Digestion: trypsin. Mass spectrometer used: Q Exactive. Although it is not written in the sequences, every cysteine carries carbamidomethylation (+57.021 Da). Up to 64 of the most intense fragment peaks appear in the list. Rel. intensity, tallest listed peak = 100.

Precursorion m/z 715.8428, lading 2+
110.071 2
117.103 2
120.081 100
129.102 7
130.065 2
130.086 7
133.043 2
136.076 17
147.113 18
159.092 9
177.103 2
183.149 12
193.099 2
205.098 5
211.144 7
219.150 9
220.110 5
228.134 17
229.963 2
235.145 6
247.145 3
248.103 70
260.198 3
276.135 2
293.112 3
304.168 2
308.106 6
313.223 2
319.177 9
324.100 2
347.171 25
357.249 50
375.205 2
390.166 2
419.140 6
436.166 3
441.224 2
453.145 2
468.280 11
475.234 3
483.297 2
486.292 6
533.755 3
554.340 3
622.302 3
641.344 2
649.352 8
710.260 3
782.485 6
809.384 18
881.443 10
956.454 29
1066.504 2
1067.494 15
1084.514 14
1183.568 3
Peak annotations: 120.08 is imm(F) | 129.10 is y1-H2O | 130.09 is y1-NH3 | 133.04 is imm(C(cam)) | 136.08 is imm(Y) | 147.11 is y1 | 183.15 is internal PI-CO | 211.14 is internal PI | 219.15 is internal FV-CO | 220.11 is a2 | 228.13 is internal VQ | 247.15 is internal FV | 248.10 is b2 | 260.20 is y2 | 276.14 is internal QF | 293.11 is internal YE | 308.11 is internal FC | 319.18 is a3 | 324.10 is internal CY | 347.17 is b3 | 357.25 is y3 | 375.21 is internal FVQ | 390.17 is internal YEP | 436.17 is internal QFC | 453.15 is internal CYE | 468.28 is y4-H2O | 475.23 is b4 | 486.29 is y4 | 533.76 is y8-H2O++ | 622.30 is b5 | 649.35 is y5 | 809.38 is y6 | 956.45 is y7 | 1066.50 is y8-H2O | 1067.49 is y8-NH3 | 1084.51 is y8
Proposed sequence: (+43.01)-GFVQFCYEPIK, fairly confident
Modified residues: carbamylation on the N-terminus
Calculated monoisotopic mass: 1429.6700 Da
Precursor mass error: +0.7 ppm
Bonds covered: 9 of 10
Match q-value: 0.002
Order not fixed by the main ion series: G1-F2